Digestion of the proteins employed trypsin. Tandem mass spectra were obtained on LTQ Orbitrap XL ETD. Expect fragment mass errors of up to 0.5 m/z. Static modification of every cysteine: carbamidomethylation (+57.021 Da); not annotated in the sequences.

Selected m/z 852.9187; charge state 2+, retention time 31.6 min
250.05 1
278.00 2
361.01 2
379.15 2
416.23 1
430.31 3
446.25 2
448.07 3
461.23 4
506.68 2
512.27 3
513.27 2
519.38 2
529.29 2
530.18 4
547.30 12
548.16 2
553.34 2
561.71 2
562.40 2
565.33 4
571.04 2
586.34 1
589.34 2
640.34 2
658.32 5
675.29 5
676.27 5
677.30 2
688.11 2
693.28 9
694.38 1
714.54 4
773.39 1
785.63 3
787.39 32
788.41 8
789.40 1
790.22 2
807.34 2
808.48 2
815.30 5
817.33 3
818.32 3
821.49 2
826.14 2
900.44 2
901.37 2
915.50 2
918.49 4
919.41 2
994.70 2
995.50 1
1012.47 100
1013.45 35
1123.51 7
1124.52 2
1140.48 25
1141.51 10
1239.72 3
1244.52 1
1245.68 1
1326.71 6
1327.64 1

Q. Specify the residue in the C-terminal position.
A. Arginine, written R.

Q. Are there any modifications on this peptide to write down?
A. No reportable modification.

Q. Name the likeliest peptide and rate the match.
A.
1) NYTSVQPQPTQSAQR (confidence 0.99)

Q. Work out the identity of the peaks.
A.
1012.47 y9
1013.45 y9 isotope
787.39 y7
1140.48 y10
547.30 b5-H2O
1141.51 y10 isotope
693.28 b6
788.41 y7 isotope
1123.51 y10-NH3
1326.71 y12
675.29 b6-H2O
714.54 y13++
461.23 y4
565.33 b5
918.49 b8
448.07 b4-H2O
1239.72 y11
900.44 b8-H2O
790.22 b7
1124.52 y10-NH3 isotope
506.68 y9++
278.00 b2
919.41 b8 isotope
694.38 b6 isotope
1327.64 y12 isotope

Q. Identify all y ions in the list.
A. y4, y7, y9, y10, y11, y12 and y13.

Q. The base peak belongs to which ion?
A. mz=1012.47; ion=y9; description=the last 9 residues (PQPTQSAQR), charge 1+

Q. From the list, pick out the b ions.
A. b2, b5, b6, b7 and b8.